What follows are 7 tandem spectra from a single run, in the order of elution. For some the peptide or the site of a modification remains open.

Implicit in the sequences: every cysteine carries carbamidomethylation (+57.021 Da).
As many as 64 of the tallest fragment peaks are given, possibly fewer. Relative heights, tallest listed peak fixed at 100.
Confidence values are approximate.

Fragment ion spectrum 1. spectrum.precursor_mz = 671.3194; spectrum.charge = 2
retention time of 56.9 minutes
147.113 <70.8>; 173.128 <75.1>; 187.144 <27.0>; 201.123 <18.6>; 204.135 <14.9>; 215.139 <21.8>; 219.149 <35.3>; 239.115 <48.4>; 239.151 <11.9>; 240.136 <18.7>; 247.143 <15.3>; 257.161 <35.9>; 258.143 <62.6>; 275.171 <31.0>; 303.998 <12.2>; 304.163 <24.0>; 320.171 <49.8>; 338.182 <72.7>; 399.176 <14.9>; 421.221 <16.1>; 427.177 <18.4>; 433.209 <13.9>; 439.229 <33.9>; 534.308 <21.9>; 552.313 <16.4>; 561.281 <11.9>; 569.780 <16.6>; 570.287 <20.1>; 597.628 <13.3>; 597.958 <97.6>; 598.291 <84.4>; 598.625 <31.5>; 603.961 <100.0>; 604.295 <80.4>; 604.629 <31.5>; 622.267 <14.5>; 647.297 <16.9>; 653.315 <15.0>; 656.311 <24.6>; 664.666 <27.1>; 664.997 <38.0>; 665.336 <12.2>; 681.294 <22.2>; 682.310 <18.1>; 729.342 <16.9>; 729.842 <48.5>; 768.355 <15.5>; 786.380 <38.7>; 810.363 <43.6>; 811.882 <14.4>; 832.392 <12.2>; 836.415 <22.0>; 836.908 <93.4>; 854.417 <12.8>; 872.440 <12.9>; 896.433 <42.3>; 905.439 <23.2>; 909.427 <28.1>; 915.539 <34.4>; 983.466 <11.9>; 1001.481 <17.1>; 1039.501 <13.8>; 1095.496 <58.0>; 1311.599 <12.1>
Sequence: VFGEVYEVDER (good)
PTMs: none | Species: Bos taurus
Fragment matches:
147.113 <70.8> ?; 173.128 <75.1> ?; 187.144 <27.0> ?; 201.123 <18.6> ?; 204.135 <14.9> ?; 215.139 <21.8> ?; 219.149 <35.3> a2; 239.115 <48.4> ?; 239.151 <11.9> ?; 240.136 <18.7> ?; 247.143 <15.3> b2; 257.161 <35.9> ?; 258.143 <62.6> ?; 275.171 <31.0> ?; 303.998 <12.2> ?; 304.163 <24.0> b3; 320.171 <49.8> ?; 338.182 <72.7> ?; 399.176 <14.9> ?; 421.221 <16.1> ?; 427.177 <18.4> ?; 433.209 <13.9> b4; 439.229 <33.9> ?; 534.308 <21.9> ?; 552.313 <16.4> ?; 561.281 <11.9> ?; 569.780 <16.6> ?; 570.287 <20.1> ?; 597.628 <13.3> ?; 597.958 <97.6> ?; 598.291 <84.4> ?; 598.625 <31.5> ?; 603.961 <100.0> ?; 604.295 <80.4> ?; 604.629 <31.5> ?; 622.267 <14.5> ?; 647.297 <16.9> y5; 653.315 <15.0> ?; 656.311 <24.6> ?; 664.666 <27.1> ?; 664.997 <38.0> ?; 665.336 <12.2> ?; 681.294 <22.2> ?; 682.310 <18.1> ?; 729.342 <16.9> ?; 729.842 <48.5> ?; 768.355 <15.5> ?; 786.380 <38.7> ?; 810.363 <43.6> y6; 811.882 <14.4> ?; 832.392 <12.2> ?; 836.415 <22.0> ?; 836.908 <93.4> ?; 854.417 <12.8> ?; 872.440 <12.9> ?; 896.433 <42.3> ?; 905.439 <23.2> b8-H2O; 909.427 <28.1> y7; 915.539 <34.4> ?; 983.466 <11.9> ?; 1001.481 <17.1> ?; 1039.501 <13.8> ?; 1095.496 <58.0> y9; 1311.599 <12.1> ?

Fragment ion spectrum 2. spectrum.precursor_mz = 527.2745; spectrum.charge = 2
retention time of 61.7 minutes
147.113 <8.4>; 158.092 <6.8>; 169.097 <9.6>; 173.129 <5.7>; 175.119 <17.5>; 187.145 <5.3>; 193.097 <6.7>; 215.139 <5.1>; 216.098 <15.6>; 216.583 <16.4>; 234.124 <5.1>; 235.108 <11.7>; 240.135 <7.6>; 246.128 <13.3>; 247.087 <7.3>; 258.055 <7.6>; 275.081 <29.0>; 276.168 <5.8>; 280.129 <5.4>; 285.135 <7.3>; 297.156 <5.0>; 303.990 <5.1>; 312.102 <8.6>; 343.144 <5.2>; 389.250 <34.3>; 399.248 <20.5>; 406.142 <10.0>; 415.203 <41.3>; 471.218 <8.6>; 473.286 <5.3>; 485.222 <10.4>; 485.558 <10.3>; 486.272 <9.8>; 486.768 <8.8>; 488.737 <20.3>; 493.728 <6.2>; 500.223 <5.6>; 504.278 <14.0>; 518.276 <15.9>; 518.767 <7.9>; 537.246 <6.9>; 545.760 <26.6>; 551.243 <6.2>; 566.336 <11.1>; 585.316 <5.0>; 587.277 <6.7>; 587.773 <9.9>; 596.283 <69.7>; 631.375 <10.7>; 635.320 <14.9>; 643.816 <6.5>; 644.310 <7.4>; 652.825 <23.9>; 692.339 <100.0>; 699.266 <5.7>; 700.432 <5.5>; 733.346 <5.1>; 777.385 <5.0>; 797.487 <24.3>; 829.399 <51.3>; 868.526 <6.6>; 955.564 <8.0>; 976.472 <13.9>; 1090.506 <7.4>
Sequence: QFM[+15.9949]LETLR (good)
PTMs: oxidation on M3 | Species: Bos taurus
Fragment matches:
147.113 <8.4> ?; 158.092 <6.8> y1-NH3; 169.097 <9.6> ?; 173.129 <5.7> ?; 175.119 <17.5> y1; 187.145 <5.3> ?; 193.097 <6.7> ?; 215.139 <5.1> ?; 216.098 <15.6> ?; 216.583 <16.4> ?; 234.124 <5.1> ?; 235.108 <11.7> ?; 240.135 <7.6> ?; 246.128 <13.3> ?; 247.087 <7.3> ?; 258.055 <7.6> ?; 275.081 <29.0> ?; 276.168 <5.8> ?; 280.129 <5.4> ?; 285.135 <7.3> ?; 297.156 <5.0> ?; 303.990 <5.1> ?; 312.102 <8.6> ?; 343.144 <5.2> ?; 389.250 <34.3> y3; 399.248 <20.5> ?; 406.142 <10.0> b3-NH3; 415.203 <41.3> ?; 471.218 <8.6> ?; 473.286 <5.3> ?; 485.222 <10.4> ?; 485.558 <10.3> ?; 486.272 <9.8> ?; 486.768 <8.8> ?; 488.737 <20.3> ?; 493.728 <6.2> ?; 500.223 <5.6> ?; 504.278 <14.0> ?; 518.276 <15.9> parent-H2O²⁺; 518.767 <7.9> parent-NH3²⁺; 537.246 <6.9> ?; 545.760 <26.6> ?; 551.243 <6.2> ?; 566.336 <11.1> ?; 585.316 <5.0> ?; 587.277 <6.7> ?; 587.773 <9.9> ?; 596.283 <69.7> ?; 631.375 <10.7> y5; 635.320 <14.9> ?; 643.816 <6.5> ?; 644.310 <7.4> ?; 652.825 <23.9> ?; 692.339 <100.0> ?; 699.266 <5.7> ?; 700.432 <5.5> ?; 733.346 <5.1> ?; 777.385 <5.0> ?; 797.487 <24.3> ?; 829.399 <51.3> ?; 868.526 <6.6> ?; 955.564 <8.0> ?; 976.472 <13.9> ?; 1090.506 <7.4> ?
Another precursor seems to contribute: NCLTNFHGMDLTR, 3+, precursor 526.91. Ions: b2 275.081, y2 276.168, y4 504.278, y5 635.320, y6 692.339, y7 829.399, y8 976.472, y9 1090.506

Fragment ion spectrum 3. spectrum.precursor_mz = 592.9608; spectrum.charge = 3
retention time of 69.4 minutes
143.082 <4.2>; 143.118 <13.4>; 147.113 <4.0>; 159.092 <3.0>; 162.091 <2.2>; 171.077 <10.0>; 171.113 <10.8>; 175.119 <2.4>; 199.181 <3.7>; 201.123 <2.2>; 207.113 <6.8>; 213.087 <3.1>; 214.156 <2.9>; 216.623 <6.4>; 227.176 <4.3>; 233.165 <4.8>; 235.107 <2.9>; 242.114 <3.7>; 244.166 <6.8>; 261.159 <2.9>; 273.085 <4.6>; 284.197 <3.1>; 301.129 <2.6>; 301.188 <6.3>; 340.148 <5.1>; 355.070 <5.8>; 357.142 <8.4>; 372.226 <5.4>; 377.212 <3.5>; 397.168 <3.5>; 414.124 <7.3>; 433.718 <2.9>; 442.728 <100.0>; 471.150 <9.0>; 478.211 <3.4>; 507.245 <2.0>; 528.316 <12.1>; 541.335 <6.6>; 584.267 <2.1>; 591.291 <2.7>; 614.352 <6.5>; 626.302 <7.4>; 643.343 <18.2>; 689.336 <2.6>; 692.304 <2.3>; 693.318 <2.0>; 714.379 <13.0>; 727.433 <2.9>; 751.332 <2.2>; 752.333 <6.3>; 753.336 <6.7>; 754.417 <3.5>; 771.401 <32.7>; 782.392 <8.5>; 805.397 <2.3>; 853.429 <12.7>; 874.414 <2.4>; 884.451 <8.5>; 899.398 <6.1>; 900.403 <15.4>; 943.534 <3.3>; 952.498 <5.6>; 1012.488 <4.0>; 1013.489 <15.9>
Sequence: FSSAGDFLVAGVGQEHR (good)
PTMs: none | Species: Bos taurus
Fragment matches:
143.082 <4.2> ?; 143.118 <13.4> ?; 147.113 <4.0> ?; 159.092 <3.0> ?; 162.091 <2.2> ?; 171.077 <10.0> ?; 171.113 <10.8> ?; 175.119 <2.4> y1; 199.181 <3.7> ?; 201.123 <2.2> ?; 207.113 <6.8> a2; 213.087 <3.1> ?; 214.156 <2.9> ?; 216.623 <6.4> ?; 227.176 <4.3> ?; 233.165 <4.8> ?; 235.107 <2.9> b2; 242.114 <3.7> ?; 244.166 <6.8> ?; 261.159 <2.9> ?; 273.085 <4.6> ?; 284.197 <3.1> ?; 301.129 <2.6> ?; 301.188 <6.3> ?; 340.148 <5.1> ?; 355.070 <5.8> ?; 357.142 <8.4> ?; 372.226 <5.4> ?; 377.212 <3.5> ?; 397.168 <3.5> ?; 414.124 <7.3> ?; 433.718 <2.9> ?; 442.728 <100.0> ?; 471.150 <9.0> ?; 478.211 <3.4> ?; 507.245 <2.0> ?; 528.316 <12.1> ?; 541.335 <6.6> ?; 584.267 <2.1> ?; 591.291 <2.7> ?; 614.352 <6.5> ?; 626.302 <7.4> y5; 643.343 <18.2> ?; 689.336 <2.6> ?; 692.304 <2.3> ?; 693.318 <2.0> ?; 714.379 <13.0> ?; 727.433 <2.9> ?; 751.332 <2.2> ?; 752.333 <6.3> ?; 753.336 <6.7> ?; 754.417 <3.5> ?; 771.401 <32.7> ?; 782.392 <8.5> y7; 805.397 <2.3> ?; 853.429 <12.7> y8; 874.414 <2.4> ?; 884.451 <8.5> ?; 899.398 <6.1> ?; 900.403 <15.4> ?; 943.534 <3.3> ?; 952.498 <5.6> y9; 1012.488 <4.0> ?; 1013.489 <15.9> ?

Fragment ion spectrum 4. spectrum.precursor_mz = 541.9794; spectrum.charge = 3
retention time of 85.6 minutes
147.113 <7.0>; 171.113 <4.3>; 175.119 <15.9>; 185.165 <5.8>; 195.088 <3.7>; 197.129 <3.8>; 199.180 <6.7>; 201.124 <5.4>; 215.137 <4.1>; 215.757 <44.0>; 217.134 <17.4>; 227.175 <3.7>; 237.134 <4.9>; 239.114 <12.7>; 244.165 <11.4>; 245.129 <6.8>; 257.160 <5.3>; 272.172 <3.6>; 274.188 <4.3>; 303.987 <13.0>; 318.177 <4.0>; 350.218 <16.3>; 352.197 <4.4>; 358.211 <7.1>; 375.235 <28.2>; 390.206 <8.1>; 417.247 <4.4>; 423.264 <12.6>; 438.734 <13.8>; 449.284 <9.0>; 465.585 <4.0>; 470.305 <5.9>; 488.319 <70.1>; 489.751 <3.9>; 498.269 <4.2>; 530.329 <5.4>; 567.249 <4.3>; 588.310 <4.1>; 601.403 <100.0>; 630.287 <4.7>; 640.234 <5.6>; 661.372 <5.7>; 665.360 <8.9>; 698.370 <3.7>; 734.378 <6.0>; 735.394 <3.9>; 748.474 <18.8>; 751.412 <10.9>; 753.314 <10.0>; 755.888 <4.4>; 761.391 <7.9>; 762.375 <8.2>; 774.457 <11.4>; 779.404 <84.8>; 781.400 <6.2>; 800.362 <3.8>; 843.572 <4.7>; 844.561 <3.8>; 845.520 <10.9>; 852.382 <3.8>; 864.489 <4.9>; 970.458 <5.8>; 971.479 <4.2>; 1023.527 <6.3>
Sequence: VLHVSENPFLLTVR (firm)
PTMs: none | Species: Bos taurus
Fragment matches:
147.113 <7.0> ?; 171.113 <4.3> ?; 175.119 <15.9> y1; 185.165 <5.8> a2; 195.088 <3.7> ?; 197.129 <3.8> int(LT-H2O); 199.180 <6.7> int(LL-CO); 201.124 <5.4> int(TV); 215.137 <4.1> int(LT); 215.757 <44.0> ?; 217.134 <17.4> int(PF-CO); 227.175 <3.7> int(LL); 237.134 <4.9> int(HV); 239.114 <12.7> ?; 244.165 <11.4> ?; 245.129 <6.8> int(PF); 257.160 <5.3> y2-NH3; 272.172 <3.6> ?; 274.188 <4.3> y2; 303.987 <13.0> ?; 318.177 <4.0> ?; 350.218 <16.3> b3; 352.197 <4.4> ?; 358.211 <7.1> y3-NH3; 375.235 <28.2> y3; 390.206 <8.1> b7²⁺; 417.247 <4.4> ?; 423.264 <12.6> y7²⁺; 438.734 <13.8> b8²⁺; 449.284 <9.0> b4; 465.585 <4.0> ?; 470.305 <5.9> y4-H2O; 488.319 <70.1> y4; 489.751 <3.9> ?; 498.269 <4.2> ?; 530.329 <5.4> ?; 567.249 <4.3> ?; 588.310 <4.1> ?; 601.403 <100.0> y5; 630.287 <4.7> ?; 640.234 <5.6> ?; 661.372 <5.7> ?; 665.360 <8.9> b6; 698.370 <3.7> ?; 734.378 <6.0> ?; 735.394 <3.9> ?; 748.474 <18.8> y6; 751.412 <10.9> a7; 753.314 <10.0> ?; 755.888 <4.4> ?; 761.391 <7.9> b7-H2O; 762.375 <8.2> b7-NH3; 774.457 <11.4> ?; 779.404 <84.8> b7; 781.400 <6.2> ?; 800.362 <3.8> ?; 843.572 <4.7> ?; 844.561 <3.8> ?; 845.520 <10.9> y7; 852.382 <3.8> ?; 864.489 <4.9> ?; 970.458 <5.8> ?; 971.479 <4.2> ?; 1023.527 <6.3> b9

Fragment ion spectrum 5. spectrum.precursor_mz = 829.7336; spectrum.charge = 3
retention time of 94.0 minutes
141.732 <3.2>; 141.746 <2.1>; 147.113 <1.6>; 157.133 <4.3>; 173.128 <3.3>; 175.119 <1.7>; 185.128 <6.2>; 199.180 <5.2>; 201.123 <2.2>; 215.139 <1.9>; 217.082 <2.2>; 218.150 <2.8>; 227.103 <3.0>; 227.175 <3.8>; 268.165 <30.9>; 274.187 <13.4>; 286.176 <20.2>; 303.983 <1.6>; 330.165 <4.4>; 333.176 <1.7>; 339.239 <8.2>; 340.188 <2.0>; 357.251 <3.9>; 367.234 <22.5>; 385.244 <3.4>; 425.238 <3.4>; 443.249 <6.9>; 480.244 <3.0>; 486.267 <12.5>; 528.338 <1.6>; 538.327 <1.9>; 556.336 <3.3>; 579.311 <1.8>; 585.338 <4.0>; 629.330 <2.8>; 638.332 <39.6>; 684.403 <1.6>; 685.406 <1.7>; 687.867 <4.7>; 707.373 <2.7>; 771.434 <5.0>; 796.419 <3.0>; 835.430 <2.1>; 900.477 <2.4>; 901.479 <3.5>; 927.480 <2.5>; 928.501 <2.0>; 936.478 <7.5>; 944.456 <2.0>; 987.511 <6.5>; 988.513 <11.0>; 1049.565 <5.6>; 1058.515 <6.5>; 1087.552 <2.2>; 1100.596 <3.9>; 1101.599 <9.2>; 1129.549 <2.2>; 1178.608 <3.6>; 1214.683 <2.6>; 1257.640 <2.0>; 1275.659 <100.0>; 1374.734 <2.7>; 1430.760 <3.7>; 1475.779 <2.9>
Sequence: ELTQQMQDIQAEIDAHNDIFK (tentative)
Fragment matches:
141.732 <3.2> ?; 141.746 <2.1> ?; 147.113 <1.6> y1; 157.133 <4.3> ?; 173.128 <3.3> ?; 175.119 <1.7> ?; 185.128 <6.2> ?; 199.180 <5.2> ?; 201.123 <2.2> ?; 215.139 <1.9> a2; 217.082 <2.2> ?; 218.150 <2.8> ?; 227.103 <3.0> ?; 227.175 <3.8> ?; 268.165 <30.9> ?; 274.187 <13.4> ?; 286.176 <20.2> ?; 303.983 <1.6> ?; 330.165 <4.4> ?; 333.176 <1.7> ?; 339.239 <8.2> ?; 340.188 <2.0> ?; 357.251 <3.9> ?; 367.234 <22.5> ?; 385.244 <3.4> ?; 425.238 <3.4> ?; 443.249 <6.9> ?; 480.244 <3.0> ?; 486.267 <12.5> ?; 528.338 <1.6> ?; 538.327 <1.9> ?; 556.336 <3.3> ?; 579.311 <1.8> ?; 585.338 <4.0> ?; 629.330 <2.8> ?; 638.332 <39.6> ?; 684.403 <1.6> ?; 685.406 <1.7> ?; 687.867 <4.7> ?; 707.373 <2.7> ?; 771.434 <5.0> ?; 796.419 <3.0> ?; 835.430 <2.1> ?; 900.477 <2.4> ?; 901.479 <3.5> ?; 927.480 <2.5> ?; 928.501 <2.0> ?; 936.478 <7.5> ?; 944.456 <2.0> y16²⁺; 987.511 <6.5> ?; 988.513 <11.0> ?; 1049.565 <5.6> ?; 1058.515 <6.5> ?; 1087.552 <2.2> ?; 1100.596 <3.9> ?; 1101.599 <9.2> ?; 1129.549 <2.2> ?; 1178.608 <3.6> ?; 1214.683 <2.6> ?; 1257.640 <2.0> ?; 1275.659 <100.0> ?; 1374.734 <2.7> ?; 1430.760 <3.7> ?; 1475.779 <2.9> ?
Another precursor seems to contribute: LISEILSESVVPDVR, 2+, precursor 828.47. Ions: y1 175.119, b2 227.175, y2 274.187, b4 443.249, y4 486.267, b5 556.336, y5 585.338, y6 684.403, y7 771.434, y8 900.477, y9 987.511, y10 1100.596

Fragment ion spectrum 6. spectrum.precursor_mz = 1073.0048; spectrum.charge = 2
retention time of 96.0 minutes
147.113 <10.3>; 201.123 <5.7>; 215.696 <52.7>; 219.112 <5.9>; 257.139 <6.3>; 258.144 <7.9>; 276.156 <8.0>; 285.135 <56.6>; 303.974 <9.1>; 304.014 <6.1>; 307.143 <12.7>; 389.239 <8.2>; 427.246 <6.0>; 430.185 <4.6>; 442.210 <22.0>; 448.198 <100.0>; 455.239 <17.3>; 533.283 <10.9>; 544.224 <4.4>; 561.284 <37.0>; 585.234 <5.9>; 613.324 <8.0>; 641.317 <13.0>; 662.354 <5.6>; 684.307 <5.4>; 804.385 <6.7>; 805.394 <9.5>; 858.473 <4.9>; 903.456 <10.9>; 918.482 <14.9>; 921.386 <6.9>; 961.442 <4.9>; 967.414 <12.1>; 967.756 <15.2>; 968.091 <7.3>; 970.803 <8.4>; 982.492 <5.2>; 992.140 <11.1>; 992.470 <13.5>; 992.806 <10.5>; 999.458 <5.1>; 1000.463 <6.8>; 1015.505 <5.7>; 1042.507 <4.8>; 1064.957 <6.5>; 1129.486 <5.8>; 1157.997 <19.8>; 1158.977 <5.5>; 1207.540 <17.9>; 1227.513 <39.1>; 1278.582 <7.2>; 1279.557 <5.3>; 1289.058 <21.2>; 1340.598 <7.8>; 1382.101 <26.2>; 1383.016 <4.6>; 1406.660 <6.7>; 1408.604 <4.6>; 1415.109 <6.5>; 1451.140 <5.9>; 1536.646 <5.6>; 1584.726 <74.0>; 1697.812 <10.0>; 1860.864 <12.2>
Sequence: FHYLPFLPTTEDVYDCK (firm)
PTMs: only the fixed ones
Fragment matches:
147.113 <10.3> y1; 201.123 <5.7> ?; 215.696 <52.7> ?; 219.112 <5.9> ?; 257.139 <6.3> a2; 258.144 <7.9> ?; 276.156 <8.0> ?; 285.135 <56.6> b2; 303.974 <9.1> ?; 304.014 <6.1> ?; 307.143 <12.7> y2; 389.239 <8.2> ?; 427.246 <6.0> ?; 430.185 <4.6> b3-H2O; 442.210 <22.0> ?; 448.198 <100.0> b3; 455.239 <17.3> ?; 533.283 <10.9> ?; 544.224 <4.4> int(PTTED); 561.284 <37.0> b4; 585.234 <5.9> y4; 613.324 <8.0> ?; 641.317 <13.0> ?; 662.354 <5.6> ?; 684.307 <5.4> y5; 804.385 <6.7> ?; 805.394 <9.5> b6; 858.473 <4.9> ?; 903.456 <10.9> ?; 918.482 <14.9> b7; 921.386 <6.9> ?; 961.442 <4.9> ?; 967.414 <12.1> ?; 967.756 <15.2> ?; 968.091 <7.3> ?; 970.803 <8.4> ?; 982.492 <5.2> ?; 992.140 <11.1> ?; 992.470 <13.5> ?; 992.806 <10.5> ?; 999.458 <5.1> y16²⁺; 1000.463 <6.8> ?; 1015.505 <5.7> ?; 1042.507 <4.8> ?; 1064.957 <6.5> ?; 1129.486 <5.8> ?; 1157.997 <19.8> ?; 1158.977 <5.5> ?; 1207.540 <17.9> ?; 1227.513 <39.1> y10; 1278.582 <7.2> ?; 1279.557 <5.3> ?; 1289.058 <21.2> ?; 1340.598 <7.8> y11; 1382.101 <26.2> ?; 1383.016 <4.6> ?; 1406.660 <6.7> ?; 1408.604 <4.6> ?; 1415.109 <6.5> ?; 1451.140 <5.9> ?; 1536.646 <5.6> ?; 1584.726 <74.0> y13; 1697.812 <10.0> y14; 1860.864 <12.2> y15

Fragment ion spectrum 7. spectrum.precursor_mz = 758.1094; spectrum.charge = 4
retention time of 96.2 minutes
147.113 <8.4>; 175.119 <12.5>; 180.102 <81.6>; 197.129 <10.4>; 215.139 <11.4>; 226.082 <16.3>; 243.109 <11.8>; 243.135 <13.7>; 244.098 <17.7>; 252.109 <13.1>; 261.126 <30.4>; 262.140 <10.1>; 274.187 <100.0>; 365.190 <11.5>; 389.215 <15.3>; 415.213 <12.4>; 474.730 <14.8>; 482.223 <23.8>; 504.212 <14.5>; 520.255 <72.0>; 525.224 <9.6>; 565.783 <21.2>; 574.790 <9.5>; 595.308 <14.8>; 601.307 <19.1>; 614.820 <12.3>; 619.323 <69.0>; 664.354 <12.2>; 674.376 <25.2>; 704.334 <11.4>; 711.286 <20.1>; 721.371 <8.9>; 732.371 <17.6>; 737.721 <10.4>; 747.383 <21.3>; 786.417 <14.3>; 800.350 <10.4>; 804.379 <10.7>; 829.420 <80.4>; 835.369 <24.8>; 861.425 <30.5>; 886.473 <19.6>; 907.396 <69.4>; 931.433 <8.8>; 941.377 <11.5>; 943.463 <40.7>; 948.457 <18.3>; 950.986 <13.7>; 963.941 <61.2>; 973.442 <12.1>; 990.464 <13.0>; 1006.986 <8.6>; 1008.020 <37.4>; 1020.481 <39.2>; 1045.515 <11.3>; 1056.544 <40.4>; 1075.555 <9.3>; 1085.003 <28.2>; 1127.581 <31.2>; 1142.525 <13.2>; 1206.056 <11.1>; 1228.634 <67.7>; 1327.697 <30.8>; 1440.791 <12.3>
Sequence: HNLCGETEEEMIRVDILENQVMDVR (firm)
PTMs: only the fixed ones
Fragment matches:
147.113 <8.4> ?; 175.119 <12.5> y1; 180.102 <81.6> ?; 197.129 <10.4> ?; 215.139 <11.4> int(LE-CO); 226.082 <16.3> ?; 243.109 <11.8> int(NQ); 243.135 <13.7> int(LE); 244.098 <17.7> ?; 252.109 <13.1> b2; 261.126 <30.4> ?; 262.140 <10.1> ?; 274.187 <100.0> y2; 365.190 <11.5> b3; 389.215 <15.3> y3; 415.213 <12.4> ?; 474.730 <14.8> ?; 482.223 <23.8> ?; 504.212 <14.5> ?; 520.255 <72.0> y4; 525.224 <9.6> b4; 565.783 <21.2> ?; 574.790 <9.5> ?; 595.308 <14.8> ?; 601.307 <19.1> y5-H2O; 614.820 <12.3> ?; 619.323 <69.0> y5; 664.354 <12.2> ?; 674.376 <25.2> ?; 704.334 <11.4> ?; 711.286 <20.1> b6; 721.371 <8.9> ?; 732.371 <17.6> ?; 737.721 <10.4> ?; 747.383 <21.3> y6; 786.417 <14.3> ?; 800.350 <10.4> b13²⁺; 804.379 <10.7> ?; 829.420 <80.4> ?; 835.369 <24.8> ?; 861.425 <30.5> y7; 886.473 <19.6> ?; 907.396 <69.4> b15²⁺; 931.433 <8.8> ?; 941.377 <11.5> b8; 943.463 <40.7> ?; 948.457 <18.3> ?; 950.986 <13.7> ?; 963.941 <61.2> b16²⁺; 973.442 <12.1> y8-NH3; 990.464 <13.0> y8; 1006.986 <8.6> ?; 1008.020 <37.4> ?; 1020.481 <39.2> b17²⁺; 1045.515 <11.3> ?; 1056.544 <40.4> ?; 1075.555 <9.3> ?; 1085.003 <28.2> b18²⁺; 1127.581 <31.2> ?; 1142.525 <13.2> ?; 1206.056 <11.1> b20²⁺; 1228.634 <67.7> ?; 1327.697 <30.8> ?; 1440.791 <12.3> ?

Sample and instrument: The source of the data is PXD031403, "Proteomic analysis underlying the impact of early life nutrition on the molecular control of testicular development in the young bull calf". The sample derives from Bos taurus. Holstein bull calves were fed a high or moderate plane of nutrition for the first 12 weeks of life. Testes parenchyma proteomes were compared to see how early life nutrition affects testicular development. Conditions of this sample: material: testes parenchyma. Cleaved with trypsin. MS instrument: Q Exactive | fragmentation: HCD.